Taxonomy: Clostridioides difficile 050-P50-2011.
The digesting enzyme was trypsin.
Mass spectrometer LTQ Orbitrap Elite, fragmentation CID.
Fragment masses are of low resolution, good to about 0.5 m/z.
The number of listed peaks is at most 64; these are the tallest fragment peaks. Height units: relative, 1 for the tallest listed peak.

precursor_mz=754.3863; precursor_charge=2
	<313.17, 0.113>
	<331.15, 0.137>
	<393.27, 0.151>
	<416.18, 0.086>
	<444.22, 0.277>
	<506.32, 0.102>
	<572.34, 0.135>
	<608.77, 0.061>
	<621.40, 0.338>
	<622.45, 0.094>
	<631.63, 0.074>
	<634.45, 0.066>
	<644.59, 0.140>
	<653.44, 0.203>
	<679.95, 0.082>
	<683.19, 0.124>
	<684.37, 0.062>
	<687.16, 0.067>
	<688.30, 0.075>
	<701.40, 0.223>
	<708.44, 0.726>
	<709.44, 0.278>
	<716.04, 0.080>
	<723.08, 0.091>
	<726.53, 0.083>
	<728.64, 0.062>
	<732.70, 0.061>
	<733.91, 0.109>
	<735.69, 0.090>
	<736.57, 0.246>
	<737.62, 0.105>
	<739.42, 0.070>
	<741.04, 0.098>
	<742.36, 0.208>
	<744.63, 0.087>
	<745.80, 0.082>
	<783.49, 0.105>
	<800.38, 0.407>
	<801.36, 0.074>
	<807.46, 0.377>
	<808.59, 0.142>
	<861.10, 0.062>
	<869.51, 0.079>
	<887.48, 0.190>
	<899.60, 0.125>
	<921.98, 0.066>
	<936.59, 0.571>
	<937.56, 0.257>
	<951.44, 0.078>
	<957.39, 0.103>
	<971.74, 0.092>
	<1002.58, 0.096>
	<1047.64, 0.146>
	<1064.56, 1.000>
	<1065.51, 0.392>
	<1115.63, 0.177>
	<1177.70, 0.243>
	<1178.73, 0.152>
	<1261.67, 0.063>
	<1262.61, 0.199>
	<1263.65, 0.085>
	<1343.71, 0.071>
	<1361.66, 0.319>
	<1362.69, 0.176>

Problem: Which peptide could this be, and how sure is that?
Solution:
  DSQIQEVSDLFVK | 99%

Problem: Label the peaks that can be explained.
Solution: 1064.56 is y9 | 708.44 is y6 | 936.59 is y8 | 800.38 is b7 | 1065.51 is y9+i | 807.46 is y7 | 621.40 is y5 | 1361.66 is b12 | 709.44 is y6+i | 444.22 is b4 | 937.56 is y8+i | 1177.70 is y10 | 701.40 is b6 | 653.44 is y11^2 | 1262.61 is b11 | 887.48 is b8 | 1115.63 is b10 | 1362.69 is b12+i | 1178.73 is y10+i | 393.27 is y3 | 808.59 is y7+i | 331.15 is b3 | 572.34 is b5 | 313.17 is b3-H2O | 506.32 is y4 | 1002.58 is b9 | 622.45 is y5+i | 416.18 is a4 | 1263.65 is b11+i | 869.51 is b8-H2O | 801.36 is b7+i | 1343.71 is b12-H2O